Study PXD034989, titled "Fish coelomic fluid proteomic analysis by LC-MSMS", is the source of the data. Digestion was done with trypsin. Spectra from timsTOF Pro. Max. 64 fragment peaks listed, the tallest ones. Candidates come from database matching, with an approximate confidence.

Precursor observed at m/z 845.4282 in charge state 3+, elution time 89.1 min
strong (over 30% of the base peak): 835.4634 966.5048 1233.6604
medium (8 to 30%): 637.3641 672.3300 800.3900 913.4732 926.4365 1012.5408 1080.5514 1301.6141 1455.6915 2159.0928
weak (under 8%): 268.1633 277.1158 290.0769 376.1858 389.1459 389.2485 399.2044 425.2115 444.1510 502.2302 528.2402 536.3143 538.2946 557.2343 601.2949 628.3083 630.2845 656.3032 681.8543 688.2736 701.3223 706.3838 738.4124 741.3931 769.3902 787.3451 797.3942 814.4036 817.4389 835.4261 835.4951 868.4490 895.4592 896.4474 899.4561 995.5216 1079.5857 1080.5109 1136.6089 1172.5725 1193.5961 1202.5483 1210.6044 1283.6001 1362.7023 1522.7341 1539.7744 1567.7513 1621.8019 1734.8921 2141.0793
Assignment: FEVPQAQIVC(+57.02)EPGIMPTTFITR
Estimated probability: 0.99
Molecular formula: C114H180N28O33S2
Theoretical neutral mass: 2533.2709 Da
Share of listed intensity explained: 85%
Bonds covered: 17 of 21
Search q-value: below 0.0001
Protein: Kininogen 1 (kng1, A0A8C9YWN3)
Neutral mass: 2533.263 Da
Peak annotations: internal PGI (268.1633), b2 (277.1158), internal C(+57.02)E (290.0769), b3 (376.1858), internal VC(+57.02)E (389.1459), y3 (389.2485), internal PGIM (399.2044), internal PQAQ (425.2115), internal C(+57.02)EPG (444.1510), internal IVC(+57.02)E (502.2302), y4 (536.3143), internal PQAQI (538.2946), b5 (601.2949), y5 (637.3641), b6 (672.3300), y12 2+ (681.8543), y6 (738.4124), b7 (800.3900), y7 (835.4634), b8-H2O (895.4592), b8-NH3 (896.4474), b8 (913.4732), y8 (966.5048), b9-NH3 (995.5216), b9 (1012.5408), y9 (1079.5857), y10 (1136.6089), b10 (1172.5725), y11 (1233.6604), b11-H2O (1283.6001), b11 (1301.6141), y12 (1362.7023), b13 (1455.6915), y13 (1522.7341), y14 (1621.8019), y15 (1734.8921), y19-H2O (2141.0793), y19 (2159.0928)